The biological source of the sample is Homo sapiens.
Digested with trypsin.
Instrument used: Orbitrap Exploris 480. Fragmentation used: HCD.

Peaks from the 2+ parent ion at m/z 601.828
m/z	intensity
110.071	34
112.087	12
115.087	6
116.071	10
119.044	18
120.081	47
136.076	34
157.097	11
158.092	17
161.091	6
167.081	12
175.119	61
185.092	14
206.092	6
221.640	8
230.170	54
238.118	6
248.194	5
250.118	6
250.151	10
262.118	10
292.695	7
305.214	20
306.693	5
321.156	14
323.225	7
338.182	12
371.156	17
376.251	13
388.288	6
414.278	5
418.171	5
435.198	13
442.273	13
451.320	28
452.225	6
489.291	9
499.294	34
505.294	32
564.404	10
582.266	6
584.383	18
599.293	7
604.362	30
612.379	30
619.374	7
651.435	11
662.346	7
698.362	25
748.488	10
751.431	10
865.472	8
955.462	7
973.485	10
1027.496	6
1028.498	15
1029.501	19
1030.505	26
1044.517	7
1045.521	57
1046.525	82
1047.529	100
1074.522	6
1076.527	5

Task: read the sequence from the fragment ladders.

Converting the precursor at m/z 601.828 (2+) to neutral mass gives 1201.641 Da.

y series, read from the C-terminus, starting from water plus a proton (19.018):
y1 175.119: +156.101 = R
y2 338.182: +163.063 = Y
y3 452.225: +114.043 = N
y4 599.293: +147.068 = F
y5 698.362: +99.069 = V
Remaining mass between the last y ion and MH+: 504.29 = maybe A + E, after taking off the terminal +304.21; order not shown

b ions: N-terminus first, starting mass one proton (1.007):
b1 376.251: +375.244 = A with the terminal +304.21
b2 505.294: +129.043 = E
b3 604.362: +99.068 = V
b4 751.431: +147.069 = F
b5 865.472: +114.041 = N
The whole peptide (MH+ - H2O) lies 319.17 above the last b ion, matching maybe R + Y; order not shown

The matched peptide is [TMTpro]-AEVFNYR, calculated mass 1201.642 Da.

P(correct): 0.99
Explained peaks: {"y1": 175.12, "F immonium": 120.08, "Y immonium": 136.08, "b2": 505.29, "b3": 604.36, "y5": 698.36, "tag ion": 305.21, "y1-17": 158.09, "y2-17": 321.16, "b1": 376.25, "y3-17": 435.20, "y2": 338.18, "R-17 immonium": 112.09, "b4": 751.43, "b5": 865.47, "y4": 599.29, "y4-17": 582.27, "y3": 452.23}